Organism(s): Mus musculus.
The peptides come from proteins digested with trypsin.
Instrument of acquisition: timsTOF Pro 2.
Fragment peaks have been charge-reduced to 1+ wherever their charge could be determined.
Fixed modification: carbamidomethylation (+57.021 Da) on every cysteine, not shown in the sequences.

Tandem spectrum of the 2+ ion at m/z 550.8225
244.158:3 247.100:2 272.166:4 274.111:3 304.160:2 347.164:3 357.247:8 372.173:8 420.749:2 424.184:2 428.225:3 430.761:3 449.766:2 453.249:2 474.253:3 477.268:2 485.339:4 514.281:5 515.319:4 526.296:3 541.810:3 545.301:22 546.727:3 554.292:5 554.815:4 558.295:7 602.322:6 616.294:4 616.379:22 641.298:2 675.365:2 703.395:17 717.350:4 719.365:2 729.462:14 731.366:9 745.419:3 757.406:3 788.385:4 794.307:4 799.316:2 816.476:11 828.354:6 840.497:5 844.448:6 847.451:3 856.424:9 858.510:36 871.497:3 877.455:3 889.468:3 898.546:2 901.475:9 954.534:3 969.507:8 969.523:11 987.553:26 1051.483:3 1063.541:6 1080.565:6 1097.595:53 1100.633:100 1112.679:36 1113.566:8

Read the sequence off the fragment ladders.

Charge 2+ and m/z 550.8225 put the neutral mass of the precursor at 1099.630 Da.

y ions read from the C-terminal end; the starting point is water plus a proton (19.018):
y? 357.247: +338.229 = a gap of unknown composition
y? 485.339: +128.092 = K
y? 616.379: +131.040 = M
y? 729.462: +113.083 = L/I
y? 858.510: +129.048 = E
y? 987.553: +129.043 = E
Interval from the last y ion to the full peptide (MH+): 113.08 = L/I

b ions read from the N-terminal end; the starting point is a proton (1.007):
b? 372.173: +371.166 = a gap of unknown composition
b? 616.294: +244.121 = a gap that may be F + P, or L/I + M (this step gives no order)
b? 954.534: +338.240 = a gap of unknown composition
Remainder from the last b ion to MH+ minus water: 128.09 = K

Given the precursor mass, the b ion at 954.534 and the y ion at 357.247 break bonds that are 210.14 apart: a gap that may be L/I + P (this step gives no order)

Reading, N- to C-terminus: LEELMK<210.14>K (unresolved stretches are given as masses). Any L could be I.

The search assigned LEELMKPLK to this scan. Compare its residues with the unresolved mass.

210.14 = PL (calculated 210.137)
Its calculated mass is 1099.631 Da, and the precursor gives 1099.630.

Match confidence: 99%
Labelled peaks:
y3 357.25
y4 485.34
y5 616.38
y6 729.46
y7 858.51
y8 987.55
b3 372.17
b5 616.29
b8 954.53
y7-H2O 840.50
y7-H2O²⁺ 420.75
precursor-H2O²⁺ 541.81
precursor 1100.63